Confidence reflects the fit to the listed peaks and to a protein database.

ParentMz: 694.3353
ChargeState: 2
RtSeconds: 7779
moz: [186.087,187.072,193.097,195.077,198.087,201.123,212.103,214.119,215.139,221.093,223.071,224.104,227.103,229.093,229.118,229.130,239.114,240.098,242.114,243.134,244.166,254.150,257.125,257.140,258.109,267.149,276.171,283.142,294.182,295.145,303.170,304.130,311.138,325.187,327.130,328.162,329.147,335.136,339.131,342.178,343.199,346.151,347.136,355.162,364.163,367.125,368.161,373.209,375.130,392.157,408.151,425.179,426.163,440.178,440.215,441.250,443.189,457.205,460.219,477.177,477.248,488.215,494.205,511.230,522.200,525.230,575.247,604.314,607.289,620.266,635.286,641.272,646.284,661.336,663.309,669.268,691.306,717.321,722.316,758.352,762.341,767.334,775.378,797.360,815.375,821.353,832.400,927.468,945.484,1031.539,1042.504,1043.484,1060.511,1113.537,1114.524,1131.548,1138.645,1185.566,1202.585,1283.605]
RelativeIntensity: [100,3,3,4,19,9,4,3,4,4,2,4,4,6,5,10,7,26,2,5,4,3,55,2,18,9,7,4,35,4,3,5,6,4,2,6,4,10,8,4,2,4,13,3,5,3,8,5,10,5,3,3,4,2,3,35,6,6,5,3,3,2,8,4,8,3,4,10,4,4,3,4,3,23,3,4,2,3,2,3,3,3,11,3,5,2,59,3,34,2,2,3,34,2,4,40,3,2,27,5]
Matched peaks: 186.09 = b2, 832.40 = y7, 257.13 = b3, 1131.55 = y10, 294.18 = y2, 441.25 = y3, 1060.51 = y9, 945.48 = y8, 1202.59 = y11, 240.10 = b3-NH3, 661.34 = y5, 258.11 = internal AAD, 775.38 = y6, 604.31 = y4, 229.13 = a3, 335.14 = internal NGY, 201.12 = internal DL-CO, 267.15 = internal FF-CO, 368.16 = internal GYF, 239.11 = b3-H2O, 276.17 = y2-H2O, 328.16 = b4, 229.09 = internal GNG, 311.14 = b4-NH3, 443.19 = b5, 392.16 = internal GNGY, 229.12 = internal DL, 815.38 = y7-NH3, 1114.52 = y10-NH3, 295.15 = internal FF, 426.16 = b5-NH3, 342.18 = internal LGNG, 221.09 = internal GY, 329.15 = internal AAAD, 187.07 = internal AD, 758.35 = y6-NH3, 1043.48 = y9-NH3, 214.12 = internal AAA, 425.18 = b5-H2O, 193.10 = internal GY-CO, 767.33 = b9-NH3, 1185.57 = y11-NH3, 1042.50 = y9-H2O, 1113.54 = y10-H2O
First choice: NAAADLGNGYFFK
P(correct): 99%
PTMs: none | Molecular formula: C64H90N16O19 | Calculated mass: 1386.6568 Da | Cleavages seen: 10 of 12 | Protein: Uncharacterized protein (CT1804, Q8KBI3) | Residues: 79-91 | Measured neutral mass: 1386.656 Da | Order not fixed by the main ion series: N1-A2, F12-K13

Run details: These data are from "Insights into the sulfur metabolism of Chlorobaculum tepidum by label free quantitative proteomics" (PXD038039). Sampled organism(s): Chlorobaculum tepidum TLS. Sample details: material: whole cell lysate; time: 20 hours post incubation. Proteolysis: trypsin. Note that fragmentation was by HCD.